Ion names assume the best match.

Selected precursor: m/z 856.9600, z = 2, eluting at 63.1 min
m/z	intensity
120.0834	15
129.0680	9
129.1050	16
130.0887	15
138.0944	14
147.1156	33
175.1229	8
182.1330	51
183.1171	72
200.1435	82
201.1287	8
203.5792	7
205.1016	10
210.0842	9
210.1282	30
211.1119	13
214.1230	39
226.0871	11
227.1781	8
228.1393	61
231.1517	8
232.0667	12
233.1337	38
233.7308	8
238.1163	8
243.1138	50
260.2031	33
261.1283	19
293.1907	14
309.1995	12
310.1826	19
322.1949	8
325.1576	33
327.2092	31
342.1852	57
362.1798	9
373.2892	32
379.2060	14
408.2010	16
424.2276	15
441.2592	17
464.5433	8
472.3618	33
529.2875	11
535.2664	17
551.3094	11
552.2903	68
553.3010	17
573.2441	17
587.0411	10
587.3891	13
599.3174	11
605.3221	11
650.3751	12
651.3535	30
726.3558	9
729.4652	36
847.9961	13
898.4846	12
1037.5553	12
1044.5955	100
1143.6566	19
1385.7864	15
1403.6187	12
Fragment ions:
y1: 147.1156
y10: 1143.6566
y1-NH3: 130.0887
b2-NH3: 211.1119
b6-H2O: 651.3535
Top hit: QVVN(+0.98)QVWEAADVLIK
Est. probability: 30%
Other contenders: QVVNQ(+0.98)VWEAADVLIK (confidence 20%); QVVNQVWEAADVLIK at M+1 (confidence 5%)
Observed mass: 1711.905 Da

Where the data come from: The sample originates from Homo sapiens. The digest was prepared with trypsin. Fragmentation was carried out by HCD.